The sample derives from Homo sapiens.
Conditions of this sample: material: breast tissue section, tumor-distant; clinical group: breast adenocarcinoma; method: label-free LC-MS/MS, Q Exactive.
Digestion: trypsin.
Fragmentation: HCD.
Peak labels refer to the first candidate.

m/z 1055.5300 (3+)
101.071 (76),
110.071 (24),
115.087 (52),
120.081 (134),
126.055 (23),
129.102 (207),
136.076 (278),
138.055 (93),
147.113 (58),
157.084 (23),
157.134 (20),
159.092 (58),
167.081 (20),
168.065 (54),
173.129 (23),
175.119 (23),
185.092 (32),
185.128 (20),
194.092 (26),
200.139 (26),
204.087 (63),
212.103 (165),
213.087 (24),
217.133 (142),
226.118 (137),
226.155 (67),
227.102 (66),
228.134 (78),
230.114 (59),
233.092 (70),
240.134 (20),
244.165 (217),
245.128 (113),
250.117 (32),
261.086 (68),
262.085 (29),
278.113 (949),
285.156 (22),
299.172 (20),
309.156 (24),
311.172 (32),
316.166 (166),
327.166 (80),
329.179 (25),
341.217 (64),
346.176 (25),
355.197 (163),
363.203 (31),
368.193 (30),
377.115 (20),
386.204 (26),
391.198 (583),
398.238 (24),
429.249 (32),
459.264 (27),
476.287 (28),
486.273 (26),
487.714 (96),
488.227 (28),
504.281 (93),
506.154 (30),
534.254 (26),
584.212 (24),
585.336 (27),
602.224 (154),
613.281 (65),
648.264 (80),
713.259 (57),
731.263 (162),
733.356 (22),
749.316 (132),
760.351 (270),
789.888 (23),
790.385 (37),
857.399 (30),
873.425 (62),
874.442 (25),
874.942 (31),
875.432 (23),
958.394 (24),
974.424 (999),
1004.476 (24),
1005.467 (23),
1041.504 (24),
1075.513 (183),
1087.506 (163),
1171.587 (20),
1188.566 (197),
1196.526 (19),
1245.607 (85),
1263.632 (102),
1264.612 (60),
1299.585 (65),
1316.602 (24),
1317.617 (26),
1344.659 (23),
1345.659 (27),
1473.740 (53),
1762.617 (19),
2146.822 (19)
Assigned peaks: 147.11 -> y1, 244.17 -> y2, 648.26 -> y5, 749.32 -> y6, 974.42 -> y8, 487.71 -> y8++, 1087.51 -> y9, 1188.57 -> y10, 1316.60 -> y11, 278.11 -> b2, 391.20 -> b3, 504.28 -> b4, 1263.63 -> b10, 789.89 -> b13++, 874.94 -> b15++, 129.10 -> y1-H2O, 226.16 -> y2-H2O, 355.20 -> y3-H2O, 1299.59 -> y11-NH3, 261.09 -> b2-NH3, 486.27 -> b4-H2O, 1245.61 -> b10-H2O, 250.12 -> a2, 363.20 -> a3, 476.29 -> a4, 157.13 -> int AL-CO, 185.13 -> int AL, 200.14 -> int NI-CO, 212.10 -> int QT-H2O, 217.13 -> int FP-CO, 226.12 -> int PQ, 227.10 -> int PE, 228.13 -> int NI, 230.11 -> int QT, 245.13 -> int FP, 262.09 -> int TC[Carbamidomethyl], 285.16 -> int GVQ, 309.16 -> int PQT-H2O, 311.17 -> int VQT-H2O, 316.17 -> int PFA, 327.17 -> int PQT, 329.18 -> int VQT, 341.22 -> int NIL, 386.20 -> int GVQT, 398.24 -> int LGVQ, 429.25 -> int PFAL, 506.15 -> int TC[Carbamidomethyl]DE, 534.25 -> int KEEF, 585.34 -> int PFALGV, 602.22 -> int PQTC[Carbamidomethyl]D, 613.28 -> int PEKEE, 731.26 -> int PQTC[Carbamidomethyl]DE, 760.35 -> int PEKEEF, 101.07 -> immonium Q, 120.08 -> immonium F, 136.08 -> immonium Y, 790.39 -> b13++ iso1
Suggested sequence: YNILPEKEEFPFALGVQTLPQTC[Carbamidomethyl]DEPK picked at isotope +1
ID confidence: highly likely
PTMs: carbamidomethylation on C23; Formula: C144H219N33O45S; Matched intensity: 82%; Bonds covered: 14 of 26; Source protein: Alpha-2-macroglobulin (A2M, P01023); Position in protein: 1330-1356; Neutral mass: 3163.568 Da (M+1 peak)